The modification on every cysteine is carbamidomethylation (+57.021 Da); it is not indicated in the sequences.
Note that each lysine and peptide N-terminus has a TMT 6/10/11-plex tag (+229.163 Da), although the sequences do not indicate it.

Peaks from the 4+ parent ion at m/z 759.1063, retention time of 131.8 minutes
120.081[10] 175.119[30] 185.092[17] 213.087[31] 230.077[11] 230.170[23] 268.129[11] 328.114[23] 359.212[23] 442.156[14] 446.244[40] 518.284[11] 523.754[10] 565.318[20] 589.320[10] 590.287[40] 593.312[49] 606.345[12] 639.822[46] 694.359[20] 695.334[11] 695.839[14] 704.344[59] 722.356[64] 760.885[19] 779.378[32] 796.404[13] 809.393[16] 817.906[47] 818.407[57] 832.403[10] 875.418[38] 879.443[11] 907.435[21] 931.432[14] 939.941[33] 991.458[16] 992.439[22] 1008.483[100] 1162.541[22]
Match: ESFEGQM[Oxidation]TEDNIEVGICNEAGFRR (high, 90%)
Modified residues: oxidation on M7
Calculated monoisotopic mass: 3032.3807 Da
Error: +5.1 ppm
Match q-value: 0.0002
From protein: Proteasome subunit alpha type-2 (PSMA2, P25787)
Residues: 197-220
Taxon: Homo sapiens
Measured neutral mass: 3032.396 Da
Order taken from the database: M7-T8, G15-E19, A20-R23
Assignments:
y1	175.12
y5	606.35
y10(2+)	590.29
y11(2+)	639.82
y12(2+)	704.34
y13(2+)	760.89
y14(2+)	817.91
y15(2+)	875.42
y16(2+)	939.94
b1	359.21
b2	446.24
b3	593.31
b4	722.36
b5	779.38
b6	907.44
y4-17	518.28
y5-17	589.32
y7-17	832.40
y8-18	991.46
y8-17	992.44
y10-17	1162.54
y12-18(2+)	695.33
y14-17(2+)	809.39
y16-17(2+)	931.43
a3	565.32
a4	694.36
a6	879.44
int(DN)	230.08
immonium F	120.08
whole tag	230.17
y12-18(2+) 13C	695.84
y14(2+) 13C	818.41

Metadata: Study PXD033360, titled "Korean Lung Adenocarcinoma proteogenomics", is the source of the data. The material is from Homo sapiens. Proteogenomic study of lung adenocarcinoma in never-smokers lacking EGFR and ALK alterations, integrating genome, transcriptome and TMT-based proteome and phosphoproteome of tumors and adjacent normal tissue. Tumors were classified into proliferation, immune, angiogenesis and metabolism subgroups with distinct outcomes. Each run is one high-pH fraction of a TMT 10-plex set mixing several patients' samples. Enzyme used for proteolysis: trypsin. MS2 spectra: HCD, acquired on Q Exactive.